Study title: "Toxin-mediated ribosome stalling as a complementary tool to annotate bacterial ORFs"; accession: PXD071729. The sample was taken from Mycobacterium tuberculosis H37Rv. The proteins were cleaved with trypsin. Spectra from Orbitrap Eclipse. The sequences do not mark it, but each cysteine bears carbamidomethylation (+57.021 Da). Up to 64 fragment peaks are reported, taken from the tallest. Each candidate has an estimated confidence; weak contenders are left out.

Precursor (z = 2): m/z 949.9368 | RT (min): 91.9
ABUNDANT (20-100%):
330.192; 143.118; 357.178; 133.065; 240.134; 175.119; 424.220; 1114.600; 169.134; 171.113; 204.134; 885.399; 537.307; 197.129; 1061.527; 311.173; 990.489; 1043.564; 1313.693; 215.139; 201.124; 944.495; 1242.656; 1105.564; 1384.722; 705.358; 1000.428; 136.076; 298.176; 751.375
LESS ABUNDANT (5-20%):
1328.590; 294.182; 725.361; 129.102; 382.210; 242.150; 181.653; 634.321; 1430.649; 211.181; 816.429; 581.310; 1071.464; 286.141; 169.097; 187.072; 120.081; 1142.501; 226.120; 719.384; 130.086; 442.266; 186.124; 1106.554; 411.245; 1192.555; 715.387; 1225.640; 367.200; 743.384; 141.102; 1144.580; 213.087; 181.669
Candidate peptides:
1) GIADITGEAADCGMLGYGK: 0.99
Mods: only the fixed ones
Elemental formula: C79H127N21O29S2
Calculated monoisotopic mass: 1897.8550 Da
Precursor error: +2.1 ppm
Bond coverage: 12 of 18
Measured neutral mass: 1897.859 Da
What each peak is: y1-H2O at 129.102, y1-NH3 at 130.086, imm Y at 136.076, a2 at 143.118, b2 at 171.113, y2-H2O at 186.124, y2 at 204.134, b3 at 242.150, b4 at 357.178, y3 at 367.200, y4 at 424.220, y5 at 537.307, y7 at 725.361, y8 at 885.399, y9 at 1000.428, y10 at 1071.464, y11 at 1142.501
Probably mixed in: GFAPAAAAQAVQTAAQNGVR/2 at m/z 950.00, with y1 at 175.119, y7 at 715.387, y9 at 944.495, y10 at 1043.564, y11 at 1114.600, y12 at 1242.656, y13 at 1313.693